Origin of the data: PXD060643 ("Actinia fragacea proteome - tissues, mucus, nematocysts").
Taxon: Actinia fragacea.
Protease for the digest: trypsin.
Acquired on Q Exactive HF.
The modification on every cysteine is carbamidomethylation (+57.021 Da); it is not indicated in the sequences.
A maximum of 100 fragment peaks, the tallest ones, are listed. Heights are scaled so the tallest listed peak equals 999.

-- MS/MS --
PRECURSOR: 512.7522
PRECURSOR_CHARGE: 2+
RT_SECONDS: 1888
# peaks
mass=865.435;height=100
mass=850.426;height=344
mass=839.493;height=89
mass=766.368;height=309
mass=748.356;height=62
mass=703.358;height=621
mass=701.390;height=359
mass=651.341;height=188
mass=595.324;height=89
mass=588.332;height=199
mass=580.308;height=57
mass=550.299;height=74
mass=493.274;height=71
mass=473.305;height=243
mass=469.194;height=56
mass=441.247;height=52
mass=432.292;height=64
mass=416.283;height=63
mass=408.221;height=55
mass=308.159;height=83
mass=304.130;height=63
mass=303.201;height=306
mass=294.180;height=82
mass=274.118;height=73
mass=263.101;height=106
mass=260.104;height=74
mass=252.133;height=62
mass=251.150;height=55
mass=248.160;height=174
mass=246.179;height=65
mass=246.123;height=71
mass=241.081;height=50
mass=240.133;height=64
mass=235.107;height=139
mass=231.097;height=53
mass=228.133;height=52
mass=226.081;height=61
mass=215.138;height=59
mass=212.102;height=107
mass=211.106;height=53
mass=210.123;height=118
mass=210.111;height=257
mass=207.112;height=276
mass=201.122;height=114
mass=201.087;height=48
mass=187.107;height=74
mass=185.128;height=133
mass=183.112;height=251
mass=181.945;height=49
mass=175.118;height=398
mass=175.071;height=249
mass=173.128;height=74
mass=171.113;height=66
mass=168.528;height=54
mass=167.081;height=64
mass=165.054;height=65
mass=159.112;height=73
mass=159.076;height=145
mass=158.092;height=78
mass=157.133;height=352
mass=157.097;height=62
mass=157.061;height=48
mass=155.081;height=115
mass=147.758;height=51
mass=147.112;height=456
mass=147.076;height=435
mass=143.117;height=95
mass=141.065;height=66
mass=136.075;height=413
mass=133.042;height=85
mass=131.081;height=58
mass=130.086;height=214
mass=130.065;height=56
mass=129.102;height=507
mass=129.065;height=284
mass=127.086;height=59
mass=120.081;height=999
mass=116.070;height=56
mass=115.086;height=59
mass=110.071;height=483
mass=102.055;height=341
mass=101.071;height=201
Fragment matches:
147.11 → y1 +K
246.18 → y2 +V
303.20 → y3 +G
416.28 → y4 +I
473.31 → y5 +G
588.33 → y6 +D
703.36 → y7 +D
850.43 → y8 +F
175.07 → b2 +SS
129.10 → y1-H2O
130.09 → y1-NH3
157.06 → b2-H2O
304.13 → b3-H2O
147.08 → a2
228.13 → internal GIG
120.08 → immonium F
Candidate: SSFDDGIGVK
Confidence in the match: firm
PTMs: none | Chemical formula: C44H69N11O17 | Precursor mass error: +2.5 ppm | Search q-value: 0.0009 | Source protein: Xylose isomerase (LOC116290900, A0A6P8HMK7) | Peptide ends: one end was not made by the enzyme | Stretches of unproven order: none